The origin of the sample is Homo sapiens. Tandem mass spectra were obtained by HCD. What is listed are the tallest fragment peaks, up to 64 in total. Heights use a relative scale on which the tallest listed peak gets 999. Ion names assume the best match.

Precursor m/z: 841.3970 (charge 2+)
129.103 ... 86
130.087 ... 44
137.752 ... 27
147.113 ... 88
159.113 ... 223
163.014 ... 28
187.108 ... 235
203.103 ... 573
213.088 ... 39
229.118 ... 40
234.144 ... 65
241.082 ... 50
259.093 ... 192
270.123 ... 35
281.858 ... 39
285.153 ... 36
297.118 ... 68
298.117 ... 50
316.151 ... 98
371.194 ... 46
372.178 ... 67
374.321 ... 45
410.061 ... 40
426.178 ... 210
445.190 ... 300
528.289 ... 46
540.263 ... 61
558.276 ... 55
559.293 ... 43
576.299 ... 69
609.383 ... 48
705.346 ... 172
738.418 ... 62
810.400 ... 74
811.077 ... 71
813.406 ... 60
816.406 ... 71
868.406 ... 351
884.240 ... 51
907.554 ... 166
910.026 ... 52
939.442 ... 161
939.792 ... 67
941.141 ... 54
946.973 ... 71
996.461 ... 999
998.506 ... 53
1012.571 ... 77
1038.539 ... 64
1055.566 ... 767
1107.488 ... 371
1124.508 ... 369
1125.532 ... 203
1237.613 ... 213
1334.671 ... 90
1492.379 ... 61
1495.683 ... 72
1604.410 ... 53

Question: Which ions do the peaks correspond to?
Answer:
| m/z | ion |
|---|---|
| 129.103 | y1-H2O |
| 130.087 | y1-NH3 |
| 147.113 | y1 |
| 159.113 | a2 |
| 187.108 | b2 |
| 229.118 | internal VE |
| 234.144 | y2 |
| 241.082 | internal EE-H2O |
| 259.093 | internal EE |
| 316.151 | b3 |
| 371.194 | internal ELQ |
| 372.178 | internal EEL |
| 445.190 | b4 |
| 540.263 | b5-H2O |
| 558.276 | b5 |
| 576.299 | y5 |
| 705.346 | y6 |
| 868.406 | y7 |
| 939.442 | y8 |
| 996.461 | y9 |
| 1107.488 | y10-NH3 |
| 1124.508 | y10 |
| 1237.613 | y11 |
| 1495.683 | y13 |

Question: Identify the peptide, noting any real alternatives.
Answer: SVEELQGAYENEVSK
Posterior probability: 0.99

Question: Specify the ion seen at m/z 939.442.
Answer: It is y8 at m/z 939.442: the last 8 residues (AYENEVSK), charge 1+.